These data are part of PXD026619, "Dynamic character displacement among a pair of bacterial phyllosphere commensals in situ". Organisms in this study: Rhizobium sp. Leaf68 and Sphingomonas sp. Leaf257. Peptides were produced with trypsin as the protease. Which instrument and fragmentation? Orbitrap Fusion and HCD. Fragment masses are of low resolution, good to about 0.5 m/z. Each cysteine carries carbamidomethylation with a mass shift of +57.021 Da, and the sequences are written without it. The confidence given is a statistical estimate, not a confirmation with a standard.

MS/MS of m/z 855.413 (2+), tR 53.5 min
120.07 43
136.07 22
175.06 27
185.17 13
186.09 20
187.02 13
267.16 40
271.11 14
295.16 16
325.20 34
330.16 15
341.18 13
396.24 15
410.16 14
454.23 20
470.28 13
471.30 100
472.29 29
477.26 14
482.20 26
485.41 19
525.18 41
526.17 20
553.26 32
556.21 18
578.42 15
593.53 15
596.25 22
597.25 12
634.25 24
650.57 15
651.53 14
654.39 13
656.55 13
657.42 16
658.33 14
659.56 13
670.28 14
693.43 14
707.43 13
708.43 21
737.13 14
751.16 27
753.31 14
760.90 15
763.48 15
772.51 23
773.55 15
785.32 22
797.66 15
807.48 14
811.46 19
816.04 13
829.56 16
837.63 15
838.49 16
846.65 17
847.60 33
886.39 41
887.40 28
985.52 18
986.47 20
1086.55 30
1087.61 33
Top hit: FFDDVTVNDADPAKR [very high]
Theoretical neutral mass: 1708.8057 Da; Bonds covered: 10 of 14; Measured neutral mass: 1708.811 Da; Stretches of unproven order: A10-D11, P12-K14
Annotation:
120.07 43 unknown
136.07 22 unknown
175.06 27 y1
185.17 13 unknown
186.09 20 unknown
187.02 13 unknown
267.16 40 a2
271.11 14 unknown
295.16 16 b2
325.20 34 unknown
330.16 15 unknown
341.18 13 unknown
396.24 15 unknown
410.16 14 b3
454.23 20 y4-NH3
470.28 13 unknown
471.30 100 y4
472.29 29 y4 13C
477.26 14 unknown
482.20 26 unknown
485.41 19 unknown
525.18 41 b4
526.17 20 unknown
553.26 32 unknown
556.21 18 unknown
578.42 15 unknown
593.53 15 y11^2
596.25 22 a5
597.25 12 unknown
634.25 24 unknown
650.57 15 unknown
651.53 14 unknown
654.39 13 unknown
656.55 13 unknown
657.42 16 y6
658.33 14 unknown
659.56 13 unknown
670.28 14 unknown
693.43 14 unknown
707.43 13 unknown
708.43 21 y13^2
737.13 14 unknown
751.16 27 unknown
753.31 14 unknown
760.90 15 unknown
763.48 15 unknown
772.51 23 y7
773.55 15 unknown
785.32 22 unknown
797.66 15 unknown
807.48 14 unknown
811.46 19 unknown
816.04 13 unknown
829.56 16 unknown
837.63 15 unknown
838.49 16 unknown
846.65 17 prec-H2O^2
847.60 33 unknown
886.39 41 y8
887.40 28 y8 13C
985.52 18 y9
986.47 20 unknown
1086.55 30 y10
1087.61 33 unknown